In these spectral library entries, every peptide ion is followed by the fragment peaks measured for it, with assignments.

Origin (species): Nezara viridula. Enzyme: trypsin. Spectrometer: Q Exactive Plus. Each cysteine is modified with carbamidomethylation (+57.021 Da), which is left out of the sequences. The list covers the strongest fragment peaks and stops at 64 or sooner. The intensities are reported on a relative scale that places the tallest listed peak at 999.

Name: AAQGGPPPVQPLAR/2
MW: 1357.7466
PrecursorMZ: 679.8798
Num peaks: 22
101.071 341 Q immonium
110.072 999
115.087 84 a2
129.102 173
143.081 105 b2
147.112 118
252.109 141
257.125 120 int. AQG
439.266 330 y8²⁺
456.292 486 y4
487.793 822 y9²⁺
584.349 100 y5
599.834 123
780.471 366 y7
877.517 437 y8
878.532 96
884.521 115
974.584 645 y9
975.556 426
1031.601 154 y10
1088.617 569 y11
1221.549 109
Estimated probability: 99%